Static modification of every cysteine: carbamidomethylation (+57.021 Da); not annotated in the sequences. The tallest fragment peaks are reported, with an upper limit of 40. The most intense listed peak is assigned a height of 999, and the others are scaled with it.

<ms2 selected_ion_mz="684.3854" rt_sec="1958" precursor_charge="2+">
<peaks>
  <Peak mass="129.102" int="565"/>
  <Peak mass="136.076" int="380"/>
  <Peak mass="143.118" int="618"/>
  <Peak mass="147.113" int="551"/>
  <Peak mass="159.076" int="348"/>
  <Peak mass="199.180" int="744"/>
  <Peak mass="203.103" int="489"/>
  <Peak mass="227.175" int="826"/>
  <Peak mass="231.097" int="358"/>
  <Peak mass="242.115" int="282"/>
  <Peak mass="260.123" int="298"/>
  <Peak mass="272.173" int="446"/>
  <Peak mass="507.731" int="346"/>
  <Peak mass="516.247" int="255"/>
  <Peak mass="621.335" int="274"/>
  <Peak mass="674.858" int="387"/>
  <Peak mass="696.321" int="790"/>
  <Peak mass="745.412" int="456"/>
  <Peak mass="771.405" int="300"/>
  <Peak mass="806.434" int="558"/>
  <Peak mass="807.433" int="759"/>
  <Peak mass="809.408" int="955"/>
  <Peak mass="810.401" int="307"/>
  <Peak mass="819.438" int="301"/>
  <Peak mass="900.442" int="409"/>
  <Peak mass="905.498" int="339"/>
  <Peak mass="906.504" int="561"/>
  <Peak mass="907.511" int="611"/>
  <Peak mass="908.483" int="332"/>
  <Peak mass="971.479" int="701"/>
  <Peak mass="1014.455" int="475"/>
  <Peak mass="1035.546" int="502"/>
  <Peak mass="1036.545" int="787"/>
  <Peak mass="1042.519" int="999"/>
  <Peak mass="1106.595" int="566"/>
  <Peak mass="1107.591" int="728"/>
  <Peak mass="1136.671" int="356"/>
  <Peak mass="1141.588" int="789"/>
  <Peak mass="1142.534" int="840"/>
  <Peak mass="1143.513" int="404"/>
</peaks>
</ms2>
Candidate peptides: {"LIVAAEQEEIPR": "fairly high, 90%"}
PTMs: none
Monoisotopic mass: 1366.7456 Da
Precursor mass error: +7.8 ppm
Backbone bonds with an ion: 6 of 11
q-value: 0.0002
Measured neutral mass: 1366.756 Da
Residues the ladder does not order: Q7-I10, P11-R12
Matched peaks: 272.173 [y(2)] | 771.405 [y(6)] | 900.442 [y(7)] | 971.479 [y(8)] | 1042.519 [y(9)] | 1141.588 [y(10)] | 227.175 [b(2)] | 199.180 [a(2)]

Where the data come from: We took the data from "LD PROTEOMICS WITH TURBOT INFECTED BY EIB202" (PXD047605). The sample was prepared from Scophthalmus maximus. Liver homogenised in sucrose buffer, lipid droplets purified by ultracentrifugation and washing, proteins extracted; 4D label-free LC-MS/MS on Q Exactive HF. Recorded for this sample: material: liver lipid droplets; time: 48 hours post-injection; treatment: PBS injection (control). The digestion used trypsin. Mass spectrometer Q Exactive HF, fragmentation HCD.